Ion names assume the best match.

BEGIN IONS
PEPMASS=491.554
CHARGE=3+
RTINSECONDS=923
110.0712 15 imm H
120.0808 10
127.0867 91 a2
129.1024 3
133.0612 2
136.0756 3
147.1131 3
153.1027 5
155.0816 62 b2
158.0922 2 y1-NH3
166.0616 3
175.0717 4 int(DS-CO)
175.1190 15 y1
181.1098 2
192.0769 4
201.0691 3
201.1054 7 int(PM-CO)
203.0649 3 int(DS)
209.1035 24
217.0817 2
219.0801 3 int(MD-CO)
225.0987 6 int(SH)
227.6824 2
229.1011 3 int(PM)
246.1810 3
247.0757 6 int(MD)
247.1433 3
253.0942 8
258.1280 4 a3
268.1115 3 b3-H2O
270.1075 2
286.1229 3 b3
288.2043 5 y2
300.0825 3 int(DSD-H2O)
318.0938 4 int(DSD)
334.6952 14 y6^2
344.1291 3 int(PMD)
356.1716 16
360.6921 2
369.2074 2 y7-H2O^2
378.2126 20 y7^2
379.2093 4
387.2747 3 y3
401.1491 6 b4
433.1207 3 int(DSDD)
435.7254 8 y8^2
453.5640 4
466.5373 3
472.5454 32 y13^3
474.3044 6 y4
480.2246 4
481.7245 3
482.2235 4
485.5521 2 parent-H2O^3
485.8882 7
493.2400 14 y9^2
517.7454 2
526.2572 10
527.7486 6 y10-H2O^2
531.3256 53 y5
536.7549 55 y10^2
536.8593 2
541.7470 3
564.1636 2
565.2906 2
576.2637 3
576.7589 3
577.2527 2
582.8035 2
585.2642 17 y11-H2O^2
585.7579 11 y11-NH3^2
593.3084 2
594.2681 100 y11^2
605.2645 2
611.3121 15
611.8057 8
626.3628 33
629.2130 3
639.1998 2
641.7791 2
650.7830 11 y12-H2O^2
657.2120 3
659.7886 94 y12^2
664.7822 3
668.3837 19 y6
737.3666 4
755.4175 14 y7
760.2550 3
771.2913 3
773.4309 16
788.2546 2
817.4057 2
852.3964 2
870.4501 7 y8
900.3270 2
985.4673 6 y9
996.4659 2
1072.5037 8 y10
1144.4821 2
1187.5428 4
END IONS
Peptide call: GPMDSDDSHGSVLR
Match confidence: confident
Calculated mass: 1471.6362 Da
Share of listed intensity explained: 73%
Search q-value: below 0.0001

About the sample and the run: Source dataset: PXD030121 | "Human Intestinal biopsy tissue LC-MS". The origin of the sample is Homo sapiens. Experimental condition: material: colon biopsy tissue; clinical group: severe ulcerative colitis; treatment: none (no infliximab history). Cleaved with trypsin. MS instrument: Orbitrap Exploris 480 | fragmentation: HCD.